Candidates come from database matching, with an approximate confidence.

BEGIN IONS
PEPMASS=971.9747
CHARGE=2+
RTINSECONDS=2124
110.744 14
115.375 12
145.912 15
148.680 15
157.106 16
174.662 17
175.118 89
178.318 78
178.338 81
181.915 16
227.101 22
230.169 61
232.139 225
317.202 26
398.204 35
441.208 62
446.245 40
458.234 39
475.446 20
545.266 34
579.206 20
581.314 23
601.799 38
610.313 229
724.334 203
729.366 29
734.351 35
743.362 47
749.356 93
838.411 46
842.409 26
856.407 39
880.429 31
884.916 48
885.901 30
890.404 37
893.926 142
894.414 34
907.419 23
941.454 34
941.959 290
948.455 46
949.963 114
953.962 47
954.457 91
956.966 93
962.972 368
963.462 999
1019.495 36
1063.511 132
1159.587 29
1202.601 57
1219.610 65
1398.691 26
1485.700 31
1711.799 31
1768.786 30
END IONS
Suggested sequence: [+229.1629]-SEYDRGVNTFSPEGR, secure, 99%
Chemical formula: C80[13C]4H128N23[15N]O29; Bonds covered: 9 of 14; Source protein: Proteasome subunit alpha type-5 (PSMA5, P28066); Observed mass: 1941.935 Da; Residues whose order the peaks leave open: Y3-D4, G6-V7, N8-F10, P12-E13
Fragment annotation:
175.12 y1 +R
232.14 y2 +G
458.23 y4 +PE
545.27 y5 +S
907.42 y8 +NTF
1063.51 y10 +GV
1219.61 y11 +R
610.31 y11++
749.36 y13++ +YD
317.20 b1 +[+229.1629]-S
446.25 b2 +E
724.33 b4 +YD
880.43 b5 +R
1398.69 b10
1485.70 b11 +S
743.36 b11++
1711.80 b13 +PE
856.41 b13++
884.92 b14++ +G
157.11 y1-H2O
441.21 y4-NH3
890.40 y8-NH3
1202.60 y11-NH3
601.80 y11-NH3++
1019.50 b7-NH3
734.35 b11-H2O++
581.31 a3
962.97 parent-H2O++
963.46 parent-NH3++
227.10 int PE
230.17 intact tag

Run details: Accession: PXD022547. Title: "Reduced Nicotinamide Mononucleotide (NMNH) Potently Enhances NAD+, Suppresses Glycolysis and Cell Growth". Taxonomy: Homo sapiens. Proteins extracted in 8 M urea, reduced, alkylated, trypsin digested 14 h, TMT sixplex labelled, pooled, desalted, HPLC fractionated; nano-LC-MS/MS on Orbitrap Fusion Lumos in data-dependent acquisition. Sample details: material: cultured cells. The peptides result from digestion with trypsin. Acquisition details: instrument Orbitrap Fusion Lumos, fragmentation HCD.